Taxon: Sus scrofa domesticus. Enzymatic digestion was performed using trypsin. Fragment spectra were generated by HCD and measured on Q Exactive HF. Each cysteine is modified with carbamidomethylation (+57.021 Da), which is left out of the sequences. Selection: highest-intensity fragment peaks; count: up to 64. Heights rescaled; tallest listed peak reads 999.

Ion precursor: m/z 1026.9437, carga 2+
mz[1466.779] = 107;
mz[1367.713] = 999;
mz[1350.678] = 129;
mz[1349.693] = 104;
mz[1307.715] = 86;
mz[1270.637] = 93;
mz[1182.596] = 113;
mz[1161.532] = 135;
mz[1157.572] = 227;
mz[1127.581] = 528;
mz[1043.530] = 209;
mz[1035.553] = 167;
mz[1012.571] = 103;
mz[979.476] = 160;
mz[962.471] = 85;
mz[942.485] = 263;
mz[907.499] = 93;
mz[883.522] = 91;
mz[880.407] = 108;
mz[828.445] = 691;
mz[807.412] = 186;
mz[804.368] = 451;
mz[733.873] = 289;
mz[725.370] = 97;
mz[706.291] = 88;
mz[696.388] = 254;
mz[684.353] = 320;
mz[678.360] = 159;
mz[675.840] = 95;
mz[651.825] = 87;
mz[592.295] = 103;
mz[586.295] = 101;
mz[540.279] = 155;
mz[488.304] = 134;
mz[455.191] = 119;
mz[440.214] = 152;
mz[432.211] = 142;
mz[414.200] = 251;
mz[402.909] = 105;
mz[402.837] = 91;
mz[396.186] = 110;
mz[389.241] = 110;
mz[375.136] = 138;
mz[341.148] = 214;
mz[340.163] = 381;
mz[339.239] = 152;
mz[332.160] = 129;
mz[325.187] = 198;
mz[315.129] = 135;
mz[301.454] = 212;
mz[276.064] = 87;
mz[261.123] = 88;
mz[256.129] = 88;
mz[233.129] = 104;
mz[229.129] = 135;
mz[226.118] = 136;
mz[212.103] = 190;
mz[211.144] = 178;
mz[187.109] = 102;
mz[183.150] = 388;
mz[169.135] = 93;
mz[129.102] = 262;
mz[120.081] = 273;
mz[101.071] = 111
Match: VCDPYAWLEDPDSEQTK (0.90)
PTMs: only the fixed ones
Molecular formula: C89H129N21O33S
Precursor mass error: -2.6 ppm
Bond coverage: 5 of 16
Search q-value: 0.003
Residues the ladder does not order: V1-D3, P4-A6, L8-D10, P11-D12, S13-K17
Explained peaks:
101.071	Q immonium
129.102	y_1-H2O
375.136	b_3
592.295	y_5
706.291	b_6
804.368	y_7
1161.532	y_10